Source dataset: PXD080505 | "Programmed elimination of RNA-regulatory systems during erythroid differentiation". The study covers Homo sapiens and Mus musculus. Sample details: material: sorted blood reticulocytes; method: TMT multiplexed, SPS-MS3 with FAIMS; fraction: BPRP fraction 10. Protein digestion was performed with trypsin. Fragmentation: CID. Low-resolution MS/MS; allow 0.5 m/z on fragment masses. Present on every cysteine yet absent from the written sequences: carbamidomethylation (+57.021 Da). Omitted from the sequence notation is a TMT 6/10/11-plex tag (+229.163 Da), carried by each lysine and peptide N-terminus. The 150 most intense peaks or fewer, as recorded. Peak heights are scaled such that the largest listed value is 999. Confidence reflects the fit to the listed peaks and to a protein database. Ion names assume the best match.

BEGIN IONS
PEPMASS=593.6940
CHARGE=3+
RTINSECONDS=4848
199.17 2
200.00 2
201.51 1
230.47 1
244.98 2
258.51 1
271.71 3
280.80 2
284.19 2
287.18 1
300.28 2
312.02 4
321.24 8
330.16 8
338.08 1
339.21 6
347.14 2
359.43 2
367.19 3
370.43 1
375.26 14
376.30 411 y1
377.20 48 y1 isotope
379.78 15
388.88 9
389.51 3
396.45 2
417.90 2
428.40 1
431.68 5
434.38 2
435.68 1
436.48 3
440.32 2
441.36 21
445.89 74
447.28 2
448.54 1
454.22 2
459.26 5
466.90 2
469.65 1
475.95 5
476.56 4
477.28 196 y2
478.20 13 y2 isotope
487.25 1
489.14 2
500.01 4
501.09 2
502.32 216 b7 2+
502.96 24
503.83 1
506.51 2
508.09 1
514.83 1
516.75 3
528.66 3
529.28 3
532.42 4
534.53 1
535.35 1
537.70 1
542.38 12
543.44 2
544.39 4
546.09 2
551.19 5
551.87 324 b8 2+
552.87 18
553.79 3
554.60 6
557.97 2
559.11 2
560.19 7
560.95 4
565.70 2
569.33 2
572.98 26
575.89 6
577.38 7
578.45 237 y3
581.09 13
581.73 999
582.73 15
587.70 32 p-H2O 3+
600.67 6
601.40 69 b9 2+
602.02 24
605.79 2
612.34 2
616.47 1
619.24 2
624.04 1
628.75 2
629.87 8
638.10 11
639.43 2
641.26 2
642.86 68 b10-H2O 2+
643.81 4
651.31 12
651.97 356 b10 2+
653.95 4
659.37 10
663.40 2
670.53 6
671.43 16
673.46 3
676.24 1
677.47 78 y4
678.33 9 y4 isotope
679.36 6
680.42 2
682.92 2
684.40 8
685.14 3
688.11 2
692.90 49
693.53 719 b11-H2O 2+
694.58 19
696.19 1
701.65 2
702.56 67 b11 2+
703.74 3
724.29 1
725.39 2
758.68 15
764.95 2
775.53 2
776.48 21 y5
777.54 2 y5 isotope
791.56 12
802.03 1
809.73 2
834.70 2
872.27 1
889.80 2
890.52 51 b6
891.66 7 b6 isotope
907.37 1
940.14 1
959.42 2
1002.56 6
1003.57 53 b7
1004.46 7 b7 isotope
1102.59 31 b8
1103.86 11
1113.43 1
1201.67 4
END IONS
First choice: VGFEEVIVVTTK, almost certain, 99%
Modified residues: only the fixed ones
Theoretical neutral mass: 1778.0595 Da
Share of listed intensity explained: 64%
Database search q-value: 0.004
Order taken from the database: V1-V6